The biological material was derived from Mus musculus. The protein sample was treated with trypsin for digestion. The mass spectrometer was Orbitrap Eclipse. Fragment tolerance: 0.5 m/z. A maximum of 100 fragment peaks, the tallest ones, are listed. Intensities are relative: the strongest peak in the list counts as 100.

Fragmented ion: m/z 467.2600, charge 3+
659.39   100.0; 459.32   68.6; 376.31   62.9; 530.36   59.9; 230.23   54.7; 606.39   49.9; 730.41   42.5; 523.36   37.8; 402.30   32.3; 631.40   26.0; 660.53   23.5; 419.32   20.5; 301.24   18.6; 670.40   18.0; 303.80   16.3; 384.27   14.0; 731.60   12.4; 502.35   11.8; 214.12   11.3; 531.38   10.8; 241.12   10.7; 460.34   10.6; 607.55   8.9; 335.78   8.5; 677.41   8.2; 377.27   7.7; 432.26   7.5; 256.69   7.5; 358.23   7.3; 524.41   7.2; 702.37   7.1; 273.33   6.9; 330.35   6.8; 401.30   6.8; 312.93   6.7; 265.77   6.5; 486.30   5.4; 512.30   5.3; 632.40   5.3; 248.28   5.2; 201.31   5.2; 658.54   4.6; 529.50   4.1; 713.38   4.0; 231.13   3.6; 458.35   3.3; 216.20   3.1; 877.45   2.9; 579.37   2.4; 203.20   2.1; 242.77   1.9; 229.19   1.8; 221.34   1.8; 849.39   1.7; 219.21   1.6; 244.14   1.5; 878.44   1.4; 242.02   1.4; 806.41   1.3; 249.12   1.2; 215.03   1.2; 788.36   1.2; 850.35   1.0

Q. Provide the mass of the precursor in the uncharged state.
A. Mass (neutral) 1398.758 Da, computed as (m/z − 1.00728) × 3.

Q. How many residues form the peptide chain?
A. The peptide has 8 residues.

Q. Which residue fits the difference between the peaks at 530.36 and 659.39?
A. The match is glutamate (E): gap 129.03, residue mass 129.04.

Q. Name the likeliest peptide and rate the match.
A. (+229.16)-ATQEAFM(+15.99)K(+229.16) - confident

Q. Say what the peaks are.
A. 273.33 = a1+ | 301.24 = b1+ | 330.35 = b4++ | 335.78 = y3++ | 376.31 = y1+ | 377.27 = y1+ isotope | 384.27 = b2-H2O+ | 402.30 = b2+ | 502.35 = a3+ | 512.30 = b3-H2O+ | 523.36 = y2+ | 524.41 = y2+ isotope | 530.36 = b3+ | 531.38 = b3+ isotope | 659.39 = b4+ | 660.53 = b4+ isotope | 670.40 = y3+ | 713.38 = b5-NH3+ | 730.41 = b5+ | 731.60 = b5+ isotope | 877.45 = b6+ | 878.44 = b6+ isotope

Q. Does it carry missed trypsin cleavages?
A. Missed sites: 0.

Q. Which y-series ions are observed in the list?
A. y1, y2 and y3.

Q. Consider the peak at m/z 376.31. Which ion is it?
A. The signal at m/z 376.31 is annotated y1+: the last residue (K), charge 1+.

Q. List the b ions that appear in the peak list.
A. b1, b2, b3, b4, b5 and b6.